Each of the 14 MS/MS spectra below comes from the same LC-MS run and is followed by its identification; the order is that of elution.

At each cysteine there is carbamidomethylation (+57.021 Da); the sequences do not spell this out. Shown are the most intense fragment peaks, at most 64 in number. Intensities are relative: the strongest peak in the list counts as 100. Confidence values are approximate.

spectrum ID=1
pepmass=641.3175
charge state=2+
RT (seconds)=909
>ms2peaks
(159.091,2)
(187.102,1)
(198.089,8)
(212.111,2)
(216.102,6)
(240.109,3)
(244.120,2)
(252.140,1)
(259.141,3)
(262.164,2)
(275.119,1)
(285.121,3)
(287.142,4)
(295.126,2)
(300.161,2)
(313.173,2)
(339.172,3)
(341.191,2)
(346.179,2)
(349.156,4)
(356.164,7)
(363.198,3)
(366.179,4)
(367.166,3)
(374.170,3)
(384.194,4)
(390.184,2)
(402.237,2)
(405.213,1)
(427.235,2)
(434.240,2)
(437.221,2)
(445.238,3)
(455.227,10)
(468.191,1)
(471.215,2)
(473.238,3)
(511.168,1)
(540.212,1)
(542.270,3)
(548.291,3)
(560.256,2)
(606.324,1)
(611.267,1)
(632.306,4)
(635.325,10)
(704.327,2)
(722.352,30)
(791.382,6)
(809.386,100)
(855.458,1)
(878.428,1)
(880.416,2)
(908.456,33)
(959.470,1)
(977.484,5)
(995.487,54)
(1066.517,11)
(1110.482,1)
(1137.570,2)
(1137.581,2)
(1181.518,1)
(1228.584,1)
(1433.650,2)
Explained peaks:
y3: 363.198
y4: 434.240
y5: 548.291
y6: 635.325
y7: 722.352
y8: 809.386
y9: 908.456
y10: 995.487
y11: 1066.517
y12: 1137.570
b3: 216.102
b4: 287.142
b5: 374.170
b6: 473.238
y3-NH3: 346.179
y7-H2O: 704.327
y8-H2O: 791.382
y10-H2O: 977.484
b3-H2O: 198.089
b5-H2O: 356.164
b6-H2O: 455.227
b7-H2O: 542.270
a4: 259.141
parent-H2O++: 632.306
Candidates:
* GSAASVSSSNATSR (secure, 99%)
Monoisotopic mass: 1280.5957 Da

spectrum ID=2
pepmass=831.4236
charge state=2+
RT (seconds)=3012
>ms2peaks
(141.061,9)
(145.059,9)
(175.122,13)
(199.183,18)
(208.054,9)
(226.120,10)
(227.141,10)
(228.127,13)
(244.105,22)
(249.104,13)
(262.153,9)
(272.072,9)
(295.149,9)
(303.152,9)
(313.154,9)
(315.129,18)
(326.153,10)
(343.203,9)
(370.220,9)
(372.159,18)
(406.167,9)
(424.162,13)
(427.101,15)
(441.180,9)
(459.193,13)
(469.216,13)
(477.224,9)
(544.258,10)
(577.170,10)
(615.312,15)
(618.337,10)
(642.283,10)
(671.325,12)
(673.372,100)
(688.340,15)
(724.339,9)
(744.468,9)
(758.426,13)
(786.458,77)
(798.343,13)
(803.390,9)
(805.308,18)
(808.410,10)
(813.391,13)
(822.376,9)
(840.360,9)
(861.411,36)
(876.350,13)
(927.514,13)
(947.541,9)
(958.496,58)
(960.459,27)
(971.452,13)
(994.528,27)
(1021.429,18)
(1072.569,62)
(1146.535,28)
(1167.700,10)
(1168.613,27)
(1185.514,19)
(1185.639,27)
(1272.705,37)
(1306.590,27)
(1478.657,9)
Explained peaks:
y1: 175.122
y2: 262.153
y6: 673.372
y7: 786.458
y9: 958.496
y10: 1072.569
y11: 1185.639
b2: 145.059
y11-NH3: 1168.613
b5-H2O: 372.159
b6-H2O: 459.193
b11-H2O: 971.452
internal PQS: 313.154
Candidates:
* SGSGTSLNGDLPQSVSR (probable, 90%)
Monoisotopic mass: 1660.8016 Da

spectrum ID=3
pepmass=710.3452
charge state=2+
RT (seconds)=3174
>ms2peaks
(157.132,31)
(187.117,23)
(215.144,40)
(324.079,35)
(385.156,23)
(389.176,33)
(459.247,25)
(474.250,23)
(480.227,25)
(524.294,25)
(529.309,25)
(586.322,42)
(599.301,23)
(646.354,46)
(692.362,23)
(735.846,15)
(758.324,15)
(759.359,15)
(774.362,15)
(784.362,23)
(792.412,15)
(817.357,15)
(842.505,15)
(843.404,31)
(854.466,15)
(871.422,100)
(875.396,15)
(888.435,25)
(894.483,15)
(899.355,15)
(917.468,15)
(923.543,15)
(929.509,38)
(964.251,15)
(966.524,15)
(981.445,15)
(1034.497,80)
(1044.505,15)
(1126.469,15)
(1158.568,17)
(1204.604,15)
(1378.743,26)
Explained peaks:
y4: 474.250
y8: 871.422
y9: 1034.497
y11: 1204.604
Candidates:
* NTGIYPGGWQGNR (probable, 90%)
Monoisotopic mass: 1418.6691 Da

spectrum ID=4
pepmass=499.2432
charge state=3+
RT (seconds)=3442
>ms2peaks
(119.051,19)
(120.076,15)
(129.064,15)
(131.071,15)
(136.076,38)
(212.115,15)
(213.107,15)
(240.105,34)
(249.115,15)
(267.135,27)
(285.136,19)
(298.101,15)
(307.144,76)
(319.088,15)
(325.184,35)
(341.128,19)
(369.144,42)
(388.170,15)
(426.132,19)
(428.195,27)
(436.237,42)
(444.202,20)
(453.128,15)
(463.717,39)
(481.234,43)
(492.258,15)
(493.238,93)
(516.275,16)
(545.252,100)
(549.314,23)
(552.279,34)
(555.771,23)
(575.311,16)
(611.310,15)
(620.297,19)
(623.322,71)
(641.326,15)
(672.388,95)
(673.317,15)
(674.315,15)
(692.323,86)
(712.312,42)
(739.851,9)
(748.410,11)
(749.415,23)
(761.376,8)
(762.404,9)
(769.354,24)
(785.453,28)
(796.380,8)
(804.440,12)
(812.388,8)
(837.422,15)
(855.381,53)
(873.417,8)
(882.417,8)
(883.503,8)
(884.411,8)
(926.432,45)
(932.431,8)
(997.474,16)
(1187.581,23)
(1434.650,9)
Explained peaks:
y2: 307.144
y3: 444.202
y4: 545.252
y5: 692.323
y6: 855.381
y6++: 428.195
y7: 926.432
y7++: 463.717
y8: 997.474
y9++: 555.771
y10++: 620.297
b6: 641.326
y5-H2O: 674.315
b3-NH3: 369.144
b4-H2O: 481.234
b5-H2O: 552.279
b6-H2O: 623.322
parent-H2O+++: 493.238
imm Y: 136.076
Candidates:
* QQELAAYFTHCK (secure, 99%)
Monoisotopic mass: 1494.6925 Da

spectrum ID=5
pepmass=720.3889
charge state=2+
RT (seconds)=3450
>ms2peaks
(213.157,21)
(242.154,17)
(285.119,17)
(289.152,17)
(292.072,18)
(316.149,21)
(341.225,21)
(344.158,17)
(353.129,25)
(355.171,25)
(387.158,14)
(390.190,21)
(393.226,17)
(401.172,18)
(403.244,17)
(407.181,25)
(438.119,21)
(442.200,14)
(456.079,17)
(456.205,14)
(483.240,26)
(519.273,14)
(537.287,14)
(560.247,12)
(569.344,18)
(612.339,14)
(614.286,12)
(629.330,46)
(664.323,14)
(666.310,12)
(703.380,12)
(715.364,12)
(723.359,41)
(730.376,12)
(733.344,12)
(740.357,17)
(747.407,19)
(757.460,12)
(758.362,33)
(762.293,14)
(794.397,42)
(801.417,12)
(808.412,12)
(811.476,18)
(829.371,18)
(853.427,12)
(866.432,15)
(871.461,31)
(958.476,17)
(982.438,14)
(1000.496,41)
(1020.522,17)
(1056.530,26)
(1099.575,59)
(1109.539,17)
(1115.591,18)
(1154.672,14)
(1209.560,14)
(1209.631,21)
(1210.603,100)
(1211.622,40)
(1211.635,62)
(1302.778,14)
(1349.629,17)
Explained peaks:
y5: 629.330
y6: 758.362
y7: 871.461
y8: 1000.496
y9: 1099.575
b2: 213.157
b3: 341.225
b5: 569.344
b7: 811.476
y6-H2O: 740.357
y7-H2O: 853.427
y10-H2O: 1209.631
y10-NH3: 1210.603
b9-NH3: 1020.522
Candidates:
* VLQVEIEPEQQK (secure, 99%)
Monoisotopic mass: 1438.7668 Da

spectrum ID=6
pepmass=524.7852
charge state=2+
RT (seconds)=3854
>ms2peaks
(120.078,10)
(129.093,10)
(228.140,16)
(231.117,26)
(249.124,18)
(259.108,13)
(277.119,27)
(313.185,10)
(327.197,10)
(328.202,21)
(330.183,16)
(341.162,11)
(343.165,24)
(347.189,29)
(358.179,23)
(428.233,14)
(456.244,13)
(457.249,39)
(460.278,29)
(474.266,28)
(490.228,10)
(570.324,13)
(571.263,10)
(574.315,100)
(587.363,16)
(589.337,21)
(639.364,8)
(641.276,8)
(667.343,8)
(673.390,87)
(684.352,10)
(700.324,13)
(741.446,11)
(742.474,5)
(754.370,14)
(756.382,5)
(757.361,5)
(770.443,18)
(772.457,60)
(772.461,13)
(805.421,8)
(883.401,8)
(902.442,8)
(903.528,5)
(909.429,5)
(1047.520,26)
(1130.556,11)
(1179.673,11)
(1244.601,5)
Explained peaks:
y3: 347.189
y4: 460.278
y5: 574.315
y6: 673.390
y7: 772.457
b2: 277.119
b2-H2O: 259.108
b3-H2O: 358.179
b4-H2O: 457.249
a2: 249.124
Candidates:
* EFVVNLAEK (secure, 98%)
Monoisotopic mass: 1047.5601 Da

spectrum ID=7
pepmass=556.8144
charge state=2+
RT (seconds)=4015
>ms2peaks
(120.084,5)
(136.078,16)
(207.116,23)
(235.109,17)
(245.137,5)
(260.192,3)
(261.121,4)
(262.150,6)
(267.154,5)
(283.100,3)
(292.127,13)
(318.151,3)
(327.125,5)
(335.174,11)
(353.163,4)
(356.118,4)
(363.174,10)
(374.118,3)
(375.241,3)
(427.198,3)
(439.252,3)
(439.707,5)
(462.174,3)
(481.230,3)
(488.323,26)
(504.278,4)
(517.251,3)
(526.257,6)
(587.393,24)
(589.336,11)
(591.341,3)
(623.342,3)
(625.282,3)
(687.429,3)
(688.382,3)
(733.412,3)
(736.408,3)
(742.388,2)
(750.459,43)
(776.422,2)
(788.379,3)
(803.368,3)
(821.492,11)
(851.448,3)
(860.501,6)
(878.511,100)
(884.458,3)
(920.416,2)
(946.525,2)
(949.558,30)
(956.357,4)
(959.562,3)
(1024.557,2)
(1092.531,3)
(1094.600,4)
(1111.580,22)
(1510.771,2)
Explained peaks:
y2: 262.150
y3: 375.241
y4: 488.323
y5: 587.393
y6: 750.459
y7: 821.492
y8: 878.511
y9: 949.558
b2: 235.109
b3: 292.127
b4: 363.174
y6-NH3: 733.412
y8-H2O: 860.501
a2: 207.116
a4: 335.174
imm Y: 136.078
Candidates:
* YAGAYVLLSR (secure, 99%)
Monoisotopic mass: 1111.6026 Da

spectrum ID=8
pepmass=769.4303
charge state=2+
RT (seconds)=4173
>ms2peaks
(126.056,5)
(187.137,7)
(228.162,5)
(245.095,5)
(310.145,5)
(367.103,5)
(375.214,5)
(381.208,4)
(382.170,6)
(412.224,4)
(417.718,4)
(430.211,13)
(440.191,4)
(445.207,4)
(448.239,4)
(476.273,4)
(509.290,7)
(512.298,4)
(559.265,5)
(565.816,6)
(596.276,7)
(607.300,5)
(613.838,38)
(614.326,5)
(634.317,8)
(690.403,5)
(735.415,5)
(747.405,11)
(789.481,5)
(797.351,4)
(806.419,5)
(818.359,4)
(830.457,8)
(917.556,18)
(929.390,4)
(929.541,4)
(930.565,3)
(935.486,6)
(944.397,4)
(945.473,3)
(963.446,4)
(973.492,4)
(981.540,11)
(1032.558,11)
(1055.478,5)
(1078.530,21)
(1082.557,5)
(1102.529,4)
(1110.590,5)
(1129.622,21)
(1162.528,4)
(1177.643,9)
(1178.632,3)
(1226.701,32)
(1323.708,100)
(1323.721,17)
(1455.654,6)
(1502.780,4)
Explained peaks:
y4: 476.273
y6: 690.403
y7: 789.481
y9: 1032.558
y10: 1129.622
y11++: 613.838
y12: 1323.721
Candidates:
* TLPPPDQVITTEVK (secure, 99%)
Monoisotopic mass: 1536.8399 Da

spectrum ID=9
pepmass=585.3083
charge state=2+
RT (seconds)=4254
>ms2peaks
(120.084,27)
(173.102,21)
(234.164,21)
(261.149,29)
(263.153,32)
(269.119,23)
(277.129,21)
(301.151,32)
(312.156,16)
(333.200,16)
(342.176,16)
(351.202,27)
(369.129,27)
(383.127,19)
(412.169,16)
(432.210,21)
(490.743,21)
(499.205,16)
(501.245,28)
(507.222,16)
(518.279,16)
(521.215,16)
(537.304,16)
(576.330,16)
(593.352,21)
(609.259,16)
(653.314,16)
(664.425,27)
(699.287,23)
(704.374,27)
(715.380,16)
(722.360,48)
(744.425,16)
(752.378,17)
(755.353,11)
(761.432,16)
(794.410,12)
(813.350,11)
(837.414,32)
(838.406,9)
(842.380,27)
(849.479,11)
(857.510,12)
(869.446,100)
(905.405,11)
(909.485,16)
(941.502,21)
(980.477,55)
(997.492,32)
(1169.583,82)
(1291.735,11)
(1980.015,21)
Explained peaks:
y3: 351.202
y6: 722.360
y7: 869.446
y8: 997.492
b3: 301.151
y6-H2O: 704.374
y8-NH3: 980.477
y8-NH3++: 490.743
parent: 1169.583
imm F: 120.084
Candidates:
* TAQFELEFGK (probable, 90%)
Monoisotopic mass: 1168.5764 Da

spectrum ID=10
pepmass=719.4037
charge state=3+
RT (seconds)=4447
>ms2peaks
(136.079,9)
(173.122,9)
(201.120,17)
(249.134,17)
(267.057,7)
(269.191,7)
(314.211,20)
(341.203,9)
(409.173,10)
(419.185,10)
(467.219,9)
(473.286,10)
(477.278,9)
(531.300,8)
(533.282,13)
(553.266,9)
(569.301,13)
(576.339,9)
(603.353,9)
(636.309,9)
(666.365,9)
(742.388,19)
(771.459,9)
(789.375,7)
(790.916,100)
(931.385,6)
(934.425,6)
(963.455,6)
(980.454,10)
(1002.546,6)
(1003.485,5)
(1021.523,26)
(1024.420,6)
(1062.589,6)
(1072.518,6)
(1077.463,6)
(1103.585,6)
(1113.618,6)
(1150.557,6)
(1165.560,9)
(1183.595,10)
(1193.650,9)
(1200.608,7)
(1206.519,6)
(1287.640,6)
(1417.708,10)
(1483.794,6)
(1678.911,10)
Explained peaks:
y10: 1103.585
y11: 1200.608
y12: 1287.640
y14: 1483.794
y14++: 742.388
y15++: 790.916
b2: 201.120
b3: 314.211
b4: 477.278
b5: 576.339
y11-NH3: 1183.595
Candidates:
* SILYVPPVSPSGKDDIVNQK (probable, 90%)
Monoisotopic mass: 2155.1525 Da

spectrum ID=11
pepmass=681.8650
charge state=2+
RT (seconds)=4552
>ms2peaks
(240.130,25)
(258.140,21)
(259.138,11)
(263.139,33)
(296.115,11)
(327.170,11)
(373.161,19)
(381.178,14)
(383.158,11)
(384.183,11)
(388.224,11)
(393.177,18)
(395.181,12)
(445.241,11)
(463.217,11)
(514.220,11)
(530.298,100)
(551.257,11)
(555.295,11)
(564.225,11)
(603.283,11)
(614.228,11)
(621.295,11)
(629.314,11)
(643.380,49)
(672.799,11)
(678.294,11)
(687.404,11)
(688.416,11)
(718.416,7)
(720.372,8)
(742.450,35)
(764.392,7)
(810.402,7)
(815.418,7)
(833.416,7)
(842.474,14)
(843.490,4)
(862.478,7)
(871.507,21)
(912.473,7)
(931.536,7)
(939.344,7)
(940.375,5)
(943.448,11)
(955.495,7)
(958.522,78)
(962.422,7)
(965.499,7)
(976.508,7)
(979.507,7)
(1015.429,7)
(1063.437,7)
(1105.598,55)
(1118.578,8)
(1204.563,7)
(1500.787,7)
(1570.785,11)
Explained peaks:
y5: 530.298
y6: 643.380
y7: 742.450
y8: 871.507
y9: 958.522
y10: 1105.598
b3: 258.140
b6: 621.295
b7: 720.372
b3-H2O: 240.130
b6-H2O: 603.283
b8-H2O: 815.418
b9-H2O: 912.473
Candidates:
* ASVFSEVLPQASK (probable, 90%)
Monoisotopic mass: 1361.7191 Da

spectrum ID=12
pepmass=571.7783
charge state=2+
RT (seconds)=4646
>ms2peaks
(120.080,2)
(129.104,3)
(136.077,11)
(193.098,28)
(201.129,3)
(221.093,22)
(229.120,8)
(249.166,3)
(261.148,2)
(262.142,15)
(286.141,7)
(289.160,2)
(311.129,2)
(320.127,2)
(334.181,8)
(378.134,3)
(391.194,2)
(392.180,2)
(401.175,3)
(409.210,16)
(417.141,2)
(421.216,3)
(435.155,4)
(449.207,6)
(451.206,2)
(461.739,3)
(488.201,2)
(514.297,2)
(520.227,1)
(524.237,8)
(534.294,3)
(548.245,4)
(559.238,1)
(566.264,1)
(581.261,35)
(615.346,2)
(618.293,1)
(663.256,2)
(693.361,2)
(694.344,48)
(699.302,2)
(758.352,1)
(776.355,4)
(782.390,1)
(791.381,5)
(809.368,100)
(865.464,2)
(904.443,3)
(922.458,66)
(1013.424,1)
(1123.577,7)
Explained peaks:
y2: 262.142
y3: 409.210
y4: 524.237
y5: 581.261
y6: 694.344
y7: 809.368
y8: 922.458
y8++: 461.739
b2: 221.093
b3: 334.181
b4: 449.207
y1-H2O: 129.104
y3-H2O: 391.194
y3-NH3: 392.180
y8-H2O: 904.443
a2: 193.098
internal LD: 229.120
internal DLG: 286.141
internal GDF: 320.127
internal DFD: 378.134
internal GDFD: 435.155
imm F: 120.080
imm Y: 136.077
Candidates:
* GYLDLGDFDK (secure, 99%)
Monoisotopic mass: 1141.5292 Da

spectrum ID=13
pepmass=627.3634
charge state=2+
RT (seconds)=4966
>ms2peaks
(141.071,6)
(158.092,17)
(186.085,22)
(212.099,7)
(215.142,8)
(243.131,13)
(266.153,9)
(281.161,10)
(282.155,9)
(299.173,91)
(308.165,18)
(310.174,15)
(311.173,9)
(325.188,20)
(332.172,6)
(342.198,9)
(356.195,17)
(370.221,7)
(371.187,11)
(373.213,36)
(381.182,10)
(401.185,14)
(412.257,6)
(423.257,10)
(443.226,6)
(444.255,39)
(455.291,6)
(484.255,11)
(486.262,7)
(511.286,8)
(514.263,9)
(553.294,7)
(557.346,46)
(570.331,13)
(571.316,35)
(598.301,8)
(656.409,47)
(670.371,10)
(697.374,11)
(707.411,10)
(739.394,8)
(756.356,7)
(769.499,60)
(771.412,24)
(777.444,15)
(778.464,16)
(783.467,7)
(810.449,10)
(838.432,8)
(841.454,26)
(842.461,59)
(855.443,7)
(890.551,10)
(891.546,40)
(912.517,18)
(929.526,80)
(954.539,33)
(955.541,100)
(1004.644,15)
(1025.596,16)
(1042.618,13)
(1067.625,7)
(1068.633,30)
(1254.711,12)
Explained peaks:
y3: 373.213
y4: 444.255
y5: 557.346
y6: 656.409
y7: 769.499
y8: 929.526
y9: 1042.618
y10++: 570.331
b2: 212.099
b3: 325.188
b5: 598.301
b6: 697.374
b7: 810.449
y1-NH3: 158.092
y3-NH3: 356.195
y9-NH3: 1025.596
b3-NH3: 308.165
internal PLCL: 484.255
Candidates:
* NPLCLVLAPTR (secure, 99%)
Monoisotopic mass: 1252.6962 Da
Further peaks fit a co-eluting peptide: NAILAIM[Oxidation]SIYK [z=2] - b2 186.085, b3 299.173, y2 310.174, b4 412.257, y3 423.257, y7 841.454

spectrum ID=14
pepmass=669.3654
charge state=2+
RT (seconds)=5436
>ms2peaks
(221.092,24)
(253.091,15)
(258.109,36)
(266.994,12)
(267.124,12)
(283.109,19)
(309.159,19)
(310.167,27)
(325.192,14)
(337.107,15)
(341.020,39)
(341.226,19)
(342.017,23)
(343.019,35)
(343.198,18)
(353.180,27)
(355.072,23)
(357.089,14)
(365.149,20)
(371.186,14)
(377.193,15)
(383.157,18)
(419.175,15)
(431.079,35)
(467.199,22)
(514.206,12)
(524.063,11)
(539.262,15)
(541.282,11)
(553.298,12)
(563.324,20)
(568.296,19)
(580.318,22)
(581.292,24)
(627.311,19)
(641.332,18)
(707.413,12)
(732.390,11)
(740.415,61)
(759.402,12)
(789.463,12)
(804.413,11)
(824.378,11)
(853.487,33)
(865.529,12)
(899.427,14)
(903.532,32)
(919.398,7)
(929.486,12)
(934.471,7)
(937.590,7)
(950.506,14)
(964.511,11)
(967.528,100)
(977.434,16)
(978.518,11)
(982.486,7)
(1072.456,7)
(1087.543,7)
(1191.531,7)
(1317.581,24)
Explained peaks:
y5: 627.311
y6: 740.415
y7: 853.487
y8: 967.528
b3: 258.109
b4: 371.186
b9: 929.486
y8-CH4SO: 903.532
y8-NH3: 950.506
b4-H2O: 353.180
b6-H2O: 580.318
b6-NH3: 581.292
a4: 343.198
Candidates:
* EGAINLLM[Oxidation]AVYK (secure, 99%)
Monoisotopic mass: 1336.7061 Da

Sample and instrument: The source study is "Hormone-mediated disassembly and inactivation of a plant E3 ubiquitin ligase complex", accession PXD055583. Biological source: Arabidopsis thaliana. The study asks how the hormone abscisic acid (ABA) stabilizes its receptor PYL8 by affecting the assembly of CRL4-CDDD E3 ubiquitin ligase complexes and their association with the COP9 signalosome (CSN) in Arabidopsis. Proteomic analysis was used to identify proteins associated with these complexes. Proteolysis: trypsin. The data come from TripleTOF 5600.